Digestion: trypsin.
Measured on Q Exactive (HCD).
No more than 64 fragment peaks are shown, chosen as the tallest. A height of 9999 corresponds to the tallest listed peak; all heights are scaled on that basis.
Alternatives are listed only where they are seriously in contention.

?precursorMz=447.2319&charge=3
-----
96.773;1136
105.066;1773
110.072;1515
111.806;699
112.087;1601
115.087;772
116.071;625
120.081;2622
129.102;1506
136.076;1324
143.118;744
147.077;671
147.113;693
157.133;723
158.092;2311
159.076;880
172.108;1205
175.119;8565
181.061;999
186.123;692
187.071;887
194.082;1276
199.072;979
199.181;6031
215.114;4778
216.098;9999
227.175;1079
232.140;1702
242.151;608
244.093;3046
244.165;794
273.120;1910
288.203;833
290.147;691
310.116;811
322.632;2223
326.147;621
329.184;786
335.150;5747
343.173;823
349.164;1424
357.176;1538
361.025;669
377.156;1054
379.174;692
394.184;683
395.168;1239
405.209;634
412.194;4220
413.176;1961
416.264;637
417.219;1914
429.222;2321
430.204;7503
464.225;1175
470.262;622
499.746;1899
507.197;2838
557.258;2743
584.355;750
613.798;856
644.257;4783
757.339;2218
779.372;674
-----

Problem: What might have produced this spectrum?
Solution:
1. LLDAGLLHGDC[Carbamidomethyl]R: very strong

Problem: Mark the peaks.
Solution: {"110.072": "imm(H)", "112.087": "imm(R-NH3)", "158.092": "y1-NH3+", "175.119": "y1+", "199.181": "a2+", "227.175": "b2+", "242.151": "internal-AGL", "244.093": "internal-DAG", "310.116": "internal-HGD", "322.632": "y5++", "335.150": "y2+", "357.176": "internal-LDAG", "379.174": "y6++", "464.225": "y8++", "470.262": "b5+", "499.746": "y9++", "507.197": "y4+", "557.258": "y10++", "613.798": "y11++", "644.257": "y5+", "757.339": "y6+"}